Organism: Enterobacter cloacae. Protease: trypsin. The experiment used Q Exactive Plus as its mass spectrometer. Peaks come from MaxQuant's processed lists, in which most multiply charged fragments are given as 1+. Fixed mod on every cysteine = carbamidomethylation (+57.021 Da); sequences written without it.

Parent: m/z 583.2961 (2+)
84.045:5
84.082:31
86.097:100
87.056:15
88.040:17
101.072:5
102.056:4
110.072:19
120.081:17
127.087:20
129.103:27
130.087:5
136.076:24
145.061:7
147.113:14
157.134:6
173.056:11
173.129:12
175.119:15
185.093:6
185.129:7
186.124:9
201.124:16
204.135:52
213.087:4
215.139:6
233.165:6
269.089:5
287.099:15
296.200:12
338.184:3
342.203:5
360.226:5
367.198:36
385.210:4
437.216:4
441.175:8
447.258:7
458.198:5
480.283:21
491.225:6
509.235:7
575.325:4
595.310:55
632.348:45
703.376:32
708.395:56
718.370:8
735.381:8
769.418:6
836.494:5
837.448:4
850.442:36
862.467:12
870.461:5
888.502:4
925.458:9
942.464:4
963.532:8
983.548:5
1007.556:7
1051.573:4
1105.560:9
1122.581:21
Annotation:
- y1 +K, 147.11
- y2 +G, 204.14
- y3 +Y, 367.20
- y4 +L, 480.28
- y5 +D, 595.31
- y6 +L, 708.40
- b2 +DG, 173.06
- b3 +N, 287.10
- b4 +K[Carbamyl], 458.20
- y1-H2O, 129.10
- y1-NH3, 130.09
- y2-H2O, 186.12
- y7-NH3, 862.47
- b3-H2O, 269.09
- b4-NH3, 441.18
- a1, 88.04
- a2, 145.06
- internal-LDL, 342.20
- imm K-NH3, 84.08
- imm L/I, 86.10
- imm N, 87.06
- imm Y, 136.08
Best hit: DGNK[Carbamyl]LDLYGK
Posterior probability: 90%
Monoisotopic mass: 1164.5775 Da; Backbone bonds with an ion: 8 of 9; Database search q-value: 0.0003; Precursor neutral mass: 1164.578 Da; Order not shown by the fragments: D1-G2